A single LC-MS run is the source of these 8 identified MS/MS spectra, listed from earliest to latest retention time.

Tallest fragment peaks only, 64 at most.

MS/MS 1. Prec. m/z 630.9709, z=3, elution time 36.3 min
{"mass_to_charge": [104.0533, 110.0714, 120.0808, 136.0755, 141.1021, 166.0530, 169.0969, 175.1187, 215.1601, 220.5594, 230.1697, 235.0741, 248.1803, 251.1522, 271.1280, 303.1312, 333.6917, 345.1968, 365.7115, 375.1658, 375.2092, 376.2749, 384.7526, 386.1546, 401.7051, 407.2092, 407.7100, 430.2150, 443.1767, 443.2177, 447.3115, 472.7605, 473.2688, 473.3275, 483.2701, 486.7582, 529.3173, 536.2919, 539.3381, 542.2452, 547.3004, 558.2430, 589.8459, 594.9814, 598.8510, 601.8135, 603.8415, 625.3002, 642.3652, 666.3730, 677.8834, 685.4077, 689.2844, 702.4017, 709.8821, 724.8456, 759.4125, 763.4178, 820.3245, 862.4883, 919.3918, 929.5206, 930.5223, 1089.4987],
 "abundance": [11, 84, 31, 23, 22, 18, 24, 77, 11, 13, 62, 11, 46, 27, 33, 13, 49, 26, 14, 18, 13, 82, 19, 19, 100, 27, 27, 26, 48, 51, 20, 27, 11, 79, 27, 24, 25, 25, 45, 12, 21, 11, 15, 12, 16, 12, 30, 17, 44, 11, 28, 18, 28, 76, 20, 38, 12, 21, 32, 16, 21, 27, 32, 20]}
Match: (tmt)-RDWDGIVMMDMHR
Est. probability: 0.99
Not ruled out: none in contention
Mods: a TMT 6/10/11-plex tag on the N-terminus
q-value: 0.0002
Order not shown by the fragments: R1-D2, W3-D4, M11-H12
Peak labels: 401.7051 = b4++, 110.0714 = imm H, 175.1187 = y1+, 230.1697 = tag ion, 443.2177 = y3+, 724.8456 = b10++, 820.3245 = y6+, 689.2844 = y5+, 251.1522 = b2++, 430.2150 = b5++, 536.2919 = b7++, 486.7582 = b6++, 919.3918 = y7+, 1089.4987 = y9+, 625.3002 = precursor-NH3+++, 601.8135 = b8++, 558.2430 = y4+, 104.0533 = imm M

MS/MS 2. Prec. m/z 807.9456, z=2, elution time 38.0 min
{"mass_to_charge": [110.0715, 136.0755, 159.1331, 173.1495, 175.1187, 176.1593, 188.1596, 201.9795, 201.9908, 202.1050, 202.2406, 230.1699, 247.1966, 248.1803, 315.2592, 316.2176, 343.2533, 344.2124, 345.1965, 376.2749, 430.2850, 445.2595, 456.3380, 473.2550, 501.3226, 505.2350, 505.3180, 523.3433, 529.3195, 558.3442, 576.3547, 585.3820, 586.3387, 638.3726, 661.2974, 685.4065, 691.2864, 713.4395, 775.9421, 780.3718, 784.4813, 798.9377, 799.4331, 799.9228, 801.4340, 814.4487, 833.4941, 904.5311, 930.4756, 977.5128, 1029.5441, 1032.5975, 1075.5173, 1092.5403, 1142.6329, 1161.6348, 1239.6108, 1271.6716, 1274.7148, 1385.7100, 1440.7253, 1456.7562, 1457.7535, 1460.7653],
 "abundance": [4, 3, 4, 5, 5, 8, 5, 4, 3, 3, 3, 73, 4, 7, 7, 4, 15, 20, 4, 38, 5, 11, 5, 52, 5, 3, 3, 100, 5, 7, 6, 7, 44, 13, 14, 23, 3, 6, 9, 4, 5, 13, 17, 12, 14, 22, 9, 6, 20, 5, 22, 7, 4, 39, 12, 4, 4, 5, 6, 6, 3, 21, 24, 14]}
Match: (tmt)-NEIVEYDFK(tmt)
Est. probability: 0.99
Not ruled out: none in contention
Mods: a TMT 6/10/11-plex tag on the N-terminus and a TMT 6/10/11-plex tag on K9
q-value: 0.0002
Order not shown by the fragments: none
Peak labels: 523.3433 = y2+, 230.1699 = tag ion, 473.2550 = b2+, 586.3387 = b3+, 1092.5403 = b7+, 376.2749 = y1+, 685.4065 = b4+, 814.4487 = b5+, 1029.5441 = y6+, 344.2124 = b1+, 930.4756 = y5+, 799.4331 = precursor-NH3++, 801.4340 = y4+, 638.3726 = y3+, 798.9377 = precursor-H2O++, 1142.6329 = y7+, 445.2595 = a2+, 558.3442 = a3+, 977.5128 = b6+, 1271.6716 = y8+, 316.2176 = a1+, 1239.6108 = b8+, 1075.5173 = b7-NH3+, 136.0755 = imm Y

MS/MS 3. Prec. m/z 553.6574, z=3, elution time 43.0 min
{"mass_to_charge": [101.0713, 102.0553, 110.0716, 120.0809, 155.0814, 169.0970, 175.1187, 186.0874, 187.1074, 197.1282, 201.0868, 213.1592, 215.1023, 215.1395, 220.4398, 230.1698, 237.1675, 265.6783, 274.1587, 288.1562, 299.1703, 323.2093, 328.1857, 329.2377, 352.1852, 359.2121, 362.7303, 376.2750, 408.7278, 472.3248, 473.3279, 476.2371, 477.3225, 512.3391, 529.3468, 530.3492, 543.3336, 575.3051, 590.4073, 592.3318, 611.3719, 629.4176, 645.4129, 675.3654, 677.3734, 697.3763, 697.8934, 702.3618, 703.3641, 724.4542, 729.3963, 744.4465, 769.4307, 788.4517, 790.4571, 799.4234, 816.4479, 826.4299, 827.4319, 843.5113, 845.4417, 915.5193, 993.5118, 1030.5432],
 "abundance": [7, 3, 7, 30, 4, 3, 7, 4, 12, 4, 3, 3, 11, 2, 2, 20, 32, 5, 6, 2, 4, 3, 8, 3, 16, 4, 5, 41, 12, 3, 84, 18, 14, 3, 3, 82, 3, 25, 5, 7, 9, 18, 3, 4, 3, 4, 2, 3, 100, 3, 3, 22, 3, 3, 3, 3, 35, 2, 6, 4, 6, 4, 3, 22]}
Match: (tmt)-MDVQIVDVGPK(tmt)
Est. probability: 0.99
Not ruled out: none in contention
Mods: a TMT 6/10/11-plex tag on the N-terminus and a TMT 6/10/11-plex tag on K11
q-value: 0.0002
Order not shown by the fragments: M1-D2
Peak labels: 703.3641 = b4+, 473.3279 = y2+, 530.3492 = y3+, 376.2750 = y1+, 816.4479 = b5+, 237.1675 = y2++, 575.3051 = b3+, 1030.5432 = b7+, 744.4465 = y5+, 230.1698 = tag ion, 629.4176 = y4+, 476.2371 = b2+, 187.1074 = internal DV-CO, 215.1023 = internal DV, 328.1857 = internal IVD, 101.0713 = imm Q, 265.6783 = y3++, 675.3654 = a4+, 843.5113 = y6+, 155.0814 = internal GP, 915.5193 = b6+, 213.1592 = internal IV, 799.4234 = b5-NH3+, 512.3391 = y3-H2O+, 788.4517 = a5+

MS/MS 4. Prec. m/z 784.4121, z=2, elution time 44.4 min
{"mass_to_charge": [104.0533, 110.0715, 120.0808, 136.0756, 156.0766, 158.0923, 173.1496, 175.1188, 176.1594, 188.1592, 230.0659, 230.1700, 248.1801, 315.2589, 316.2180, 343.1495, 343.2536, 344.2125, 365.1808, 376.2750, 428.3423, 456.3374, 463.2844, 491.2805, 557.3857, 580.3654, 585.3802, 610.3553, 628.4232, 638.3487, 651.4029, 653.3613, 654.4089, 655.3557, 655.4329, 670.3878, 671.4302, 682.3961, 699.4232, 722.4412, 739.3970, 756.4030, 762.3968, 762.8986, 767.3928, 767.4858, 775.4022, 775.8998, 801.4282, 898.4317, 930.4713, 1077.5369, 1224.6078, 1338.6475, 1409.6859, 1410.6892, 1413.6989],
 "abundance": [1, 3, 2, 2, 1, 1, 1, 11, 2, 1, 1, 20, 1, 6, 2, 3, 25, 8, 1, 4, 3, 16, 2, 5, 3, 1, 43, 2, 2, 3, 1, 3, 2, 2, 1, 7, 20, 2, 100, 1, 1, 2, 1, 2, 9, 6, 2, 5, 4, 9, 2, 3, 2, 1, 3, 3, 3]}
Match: (tmt)-NFFEMPPSTIR
Est. probability: 0.99
Not ruled out: none in contention
Mods: a TMT 6/10/11-plex tag on the N-terminus
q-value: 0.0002
Order not shown by the fragments: P6-I10
Peak labels: 230.1700 = tag ion, 175.1188 = y1+, 767.3928 = b4+, 898.4317 = b5+, 344.2125 = b1+, 670.3878 = y6+, 775.8998 = precursor-NH3++, 491.2805 = b2+, 801.4282 = y7+, 638.3487 = b3+, 1077.5369 = y9+, 653.3613 = y6-NH3+, 463.2844 = a2+, 775.4022 = precursor-H2O++, 1224.6078 = y10+, 120.0808 = imm F, 610.3553 = a3+, 930.4713 = y8+, 316.2180 = a1+, 739.3970 = a4+, 104.0533 = imm M, 158.0923 = y1-NH3+

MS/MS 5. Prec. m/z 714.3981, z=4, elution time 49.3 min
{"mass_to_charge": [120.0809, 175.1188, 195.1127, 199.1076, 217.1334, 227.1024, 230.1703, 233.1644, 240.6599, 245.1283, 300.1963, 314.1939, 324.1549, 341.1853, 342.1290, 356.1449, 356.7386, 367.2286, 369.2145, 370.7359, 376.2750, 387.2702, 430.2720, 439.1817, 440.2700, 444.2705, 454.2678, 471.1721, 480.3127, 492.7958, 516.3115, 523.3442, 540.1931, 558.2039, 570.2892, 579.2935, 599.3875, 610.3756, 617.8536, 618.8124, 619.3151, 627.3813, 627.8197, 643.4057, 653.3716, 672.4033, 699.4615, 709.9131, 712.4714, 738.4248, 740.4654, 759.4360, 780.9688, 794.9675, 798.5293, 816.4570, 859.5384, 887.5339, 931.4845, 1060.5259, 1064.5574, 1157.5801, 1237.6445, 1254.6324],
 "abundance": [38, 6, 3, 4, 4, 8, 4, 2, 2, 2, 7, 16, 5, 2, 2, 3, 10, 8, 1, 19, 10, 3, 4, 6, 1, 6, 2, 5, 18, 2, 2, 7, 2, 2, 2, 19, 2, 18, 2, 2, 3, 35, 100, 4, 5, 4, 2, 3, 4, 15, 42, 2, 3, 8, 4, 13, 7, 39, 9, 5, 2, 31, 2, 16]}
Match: (tmt)-TVLGVVPHSDALGLPEEDSVSFK(tmt)
Est. probability: 0.90
Not ruled out: none in contention
Mods: a TMT 6/10/11-plex tag on the N-terminus and a TMT 6/10/11-plex tag on K23
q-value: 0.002
Order not shown by the fragments: T1-V5, P7-D10, P15-V20
Peak labels: 120.0809 = imm F, 610.3756 = y3+, 738.4248 = b13++, 376.2750 = y1+, 794.9675 = b14++, 523.3442 = y2+, 653.3716 = b11++, 798.5293 = b6+, 230.1703 = tag ion, 709.9131 = b12++, 617.8536 = b10++, 699.4615 = b5+, 1064.5574 = b19-H2O++
Probable second peptide in the scan: (tmt)-HLFIFPPEDGSGVEVLR (3+, m/z 714.39): 175.1188 = y1+, 387.2702 = y3+, 480.3127 = b2+, 516.3115 = y4+, 627.3813 = b3+, 672.4033 = y6+, 740.4654 = b4+, 759.4360 = y7+, 816.4570 = y8+, 887.5339 = b5+, 931.4845 = y9+, 1060.5259 = y10+, 1157.5801 = y11+, 1254.6324 = y12+

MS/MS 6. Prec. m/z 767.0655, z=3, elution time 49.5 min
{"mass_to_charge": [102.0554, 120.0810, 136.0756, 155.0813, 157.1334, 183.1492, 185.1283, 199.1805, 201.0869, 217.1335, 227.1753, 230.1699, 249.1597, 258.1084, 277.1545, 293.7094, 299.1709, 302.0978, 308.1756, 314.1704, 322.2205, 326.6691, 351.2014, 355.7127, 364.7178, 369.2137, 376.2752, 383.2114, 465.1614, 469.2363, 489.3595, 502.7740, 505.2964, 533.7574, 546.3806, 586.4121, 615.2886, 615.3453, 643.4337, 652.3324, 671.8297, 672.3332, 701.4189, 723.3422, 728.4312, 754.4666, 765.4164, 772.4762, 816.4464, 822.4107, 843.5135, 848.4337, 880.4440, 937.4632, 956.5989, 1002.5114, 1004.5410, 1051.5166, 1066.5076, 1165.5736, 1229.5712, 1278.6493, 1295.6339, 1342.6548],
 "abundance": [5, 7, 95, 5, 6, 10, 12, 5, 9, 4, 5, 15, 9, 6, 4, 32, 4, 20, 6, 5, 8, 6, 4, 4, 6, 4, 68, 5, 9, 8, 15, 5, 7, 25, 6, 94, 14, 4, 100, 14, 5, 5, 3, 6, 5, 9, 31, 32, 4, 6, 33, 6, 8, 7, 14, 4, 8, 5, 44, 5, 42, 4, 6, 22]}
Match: (tmt)-FHTLFEPFTQVNEGFTR
Est. probability: 0.90
Not ruled out: none in contention
Mods: a TMT 6/10/11-plex tag on the N-terminus
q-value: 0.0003
Order not shown by the fragments: F1-T3, F5-E6, P7-F8, T9-Q10, N12-R17
Peak labels: 230.1699 = tag ion, 1004.5410 = b6+, 120.0810 = imm F, 364.7178 = b4++, 723.3422 = y6+, 308.1756 = b3++, 822.4107 = y7+, 1295.6339 = y11+, 502.7740 = b6++, 1051.5166 = y9+, 102.0554 = imm E, 728.4312 = b4+, 299.1709 = b3-H2O++, 615.3453 = b3+, 355.7127 = b4-H2O++

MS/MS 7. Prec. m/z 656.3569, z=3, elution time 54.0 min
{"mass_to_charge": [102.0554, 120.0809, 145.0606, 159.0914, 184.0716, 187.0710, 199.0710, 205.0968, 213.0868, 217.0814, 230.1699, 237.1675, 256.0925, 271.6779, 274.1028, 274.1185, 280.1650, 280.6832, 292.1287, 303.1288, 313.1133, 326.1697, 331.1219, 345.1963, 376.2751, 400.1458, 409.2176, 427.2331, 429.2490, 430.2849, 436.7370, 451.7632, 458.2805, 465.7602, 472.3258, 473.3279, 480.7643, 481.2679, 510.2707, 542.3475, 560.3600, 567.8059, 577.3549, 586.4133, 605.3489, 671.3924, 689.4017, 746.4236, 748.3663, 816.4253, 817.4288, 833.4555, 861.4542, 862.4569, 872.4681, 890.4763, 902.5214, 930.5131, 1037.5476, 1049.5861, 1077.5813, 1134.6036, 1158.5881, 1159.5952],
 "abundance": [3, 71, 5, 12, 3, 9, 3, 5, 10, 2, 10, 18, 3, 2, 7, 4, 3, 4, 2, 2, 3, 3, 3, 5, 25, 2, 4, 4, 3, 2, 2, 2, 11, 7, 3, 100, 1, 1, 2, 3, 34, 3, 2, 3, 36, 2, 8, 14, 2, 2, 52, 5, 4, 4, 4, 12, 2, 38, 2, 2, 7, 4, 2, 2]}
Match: (tmt)-DIFPDLFGSGESPK(tmt)
Est. probability: 0.99
Not ruled out: none in contention
Mods: a TMT 6/10/11-plex tag on the N-terminus and a TMT 6/10/11-plex tag on K14
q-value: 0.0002
Order not shown by the fragments: P4-D5
Peak labels: 473.3279 = y2+, 120.0809 = imm F, 817.4288 = b5+, 930.5131 = b6+, 605.3489 = b3+, 560.3600 = y3+, 376.2751 = y1+, 237.1675 = y2++, 746.4236 = y5+, 890.4763 = y7+, 458.2805 = b2+, 213.0868 = internal PD, 230.1699 = tag ion, 187.0710 = internal GE, 689.4017 = y4+, 1077.5813 = b7+, 274.1028 = internal SGE, 833.4555 = y6+, 145.0606 = internal GS, 345.1963 = b1+, 205.0968 = internal FG, 274.1185 = internal FGS-H2O, 280.6832 = y3++, 1134.6036 = b8+, 872.4681 = y7-H2O+, 326.1697 = internal PDL, 102.0554 = imm E, 256.0925 = internal SGE-H2O, 199.0710 = internal ES-H2O, 542.3475 = y3-H2O+, 331.1219 = internal GSGE, 217.0814 = internal ES, 902.5214 = a6+, 430.2849 = a2+, 816.4253 = y6-NH3+, 436.7370 = y7-H2O++, 577.3549 = a3+, 671.3924 = y4-H2O+, 1037.5476 = y8+, 292.1287 = internal FGS, 271.6779 = y3-H2O++, 1049.5861 = a7+, 510.2707 = y8-H2O++

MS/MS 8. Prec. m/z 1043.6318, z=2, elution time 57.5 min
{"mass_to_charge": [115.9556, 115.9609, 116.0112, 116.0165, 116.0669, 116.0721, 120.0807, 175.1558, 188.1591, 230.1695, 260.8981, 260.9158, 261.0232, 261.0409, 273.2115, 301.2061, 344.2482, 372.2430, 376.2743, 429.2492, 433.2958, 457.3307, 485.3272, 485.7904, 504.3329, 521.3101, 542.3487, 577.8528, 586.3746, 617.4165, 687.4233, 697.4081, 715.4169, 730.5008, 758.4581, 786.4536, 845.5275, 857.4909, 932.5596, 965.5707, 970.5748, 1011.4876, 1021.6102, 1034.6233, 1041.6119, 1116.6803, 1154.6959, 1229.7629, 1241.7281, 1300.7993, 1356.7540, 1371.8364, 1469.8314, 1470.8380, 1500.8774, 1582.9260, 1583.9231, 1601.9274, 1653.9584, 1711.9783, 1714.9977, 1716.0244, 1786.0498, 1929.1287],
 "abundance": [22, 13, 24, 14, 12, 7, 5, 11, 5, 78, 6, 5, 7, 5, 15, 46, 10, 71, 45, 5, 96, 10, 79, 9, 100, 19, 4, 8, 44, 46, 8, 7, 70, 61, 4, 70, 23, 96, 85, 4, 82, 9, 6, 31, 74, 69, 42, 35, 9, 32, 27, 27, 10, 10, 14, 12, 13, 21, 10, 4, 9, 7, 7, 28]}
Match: (tmt)-AALTEAALAISDIIAGK(tmt)
Est. probability: 0.99
Not ruled out: none in contention
Mods: a TMT 6/10/11-plex tag on the N-terminus and a TMT 6/10/11-plex tag on K17
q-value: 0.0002
Order not shown by the fragments: none
Peak labels: 504.3329 = y3+, 433.2958 = y2+, 857.4909 = b7+, 932.5596 = y7+, 970.5748 = b8+, 485.3272 = b3+, 230.1695 = tag ion, 1041.6119 = b9+, 372.2430 = b2+, 786.4536 = b6+, 715.4169 = b5+, 1116.6803 = y9+, 730.5008 = y5+, 301.2061 = b1+, 617.4165 = y4+, 376.2743 = y1+, 586.3746 = b4+, 1154.6959 = b10+, 1229.7629 = y10+, 1300.7993 = y11+, 1034.6233 = precursor-H2O++, 1371.8364 = y12+, 1356.7540 = b12+, 845.5275 = y6+, 1601.9274 = y14+, 273.2115 = a1+, 1500.8774 = y13+, 1583.9231 = y14-H2O+, 1582.9260 = b14+, 457.3307 = a3+, 1470.8380 = b13+ iso1, 344.2482 = a2+, 1469.8314 = b13+, 1653.9584 = b15+, 1714.9977 = y15+, 1241.7281 = b11+, 687.4233 = a5+, 1786.0498 = y16+, 697.4081 = b5-H2O+, 758.4581 = a6+

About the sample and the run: Source species: Oceanidesulfovibrio marinus. Sample details: run type: fraction series; strain: CS1; material: cells. Digestion: trypsin. The instrument was Q Exactive Plus, and the fragmentation method was HCD.